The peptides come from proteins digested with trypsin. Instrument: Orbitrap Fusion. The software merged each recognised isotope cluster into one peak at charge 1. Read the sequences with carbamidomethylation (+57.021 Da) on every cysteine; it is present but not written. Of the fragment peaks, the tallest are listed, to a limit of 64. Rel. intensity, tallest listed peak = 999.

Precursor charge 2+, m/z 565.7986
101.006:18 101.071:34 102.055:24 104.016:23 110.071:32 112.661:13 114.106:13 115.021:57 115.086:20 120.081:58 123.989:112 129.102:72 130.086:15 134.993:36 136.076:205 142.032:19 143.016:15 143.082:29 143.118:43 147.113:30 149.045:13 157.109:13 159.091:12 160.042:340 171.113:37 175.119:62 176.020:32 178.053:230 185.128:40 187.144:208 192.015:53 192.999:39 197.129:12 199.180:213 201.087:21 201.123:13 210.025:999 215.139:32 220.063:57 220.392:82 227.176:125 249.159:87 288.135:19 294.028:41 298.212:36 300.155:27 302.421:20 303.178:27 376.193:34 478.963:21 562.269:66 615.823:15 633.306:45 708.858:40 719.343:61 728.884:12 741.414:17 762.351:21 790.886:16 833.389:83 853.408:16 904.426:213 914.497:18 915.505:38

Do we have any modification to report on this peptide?
No, there is none to report.

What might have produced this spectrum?
LLAAEAWSNR (confidence 0.99)

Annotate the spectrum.
m/z 175.12: y1
m/z 376.19: y3
m/z 562.27: y4
m/z 633.31: y5
m/z 762.35: y6
m/z 833.39: y7
m/z 904.43: y8
m/z 227.18: b2
m/z 298.21: b3
m/z 157.11: y1-H2O
m/z 199.18: a2
m/z 102.06: imm E
m/z 159.09: imm W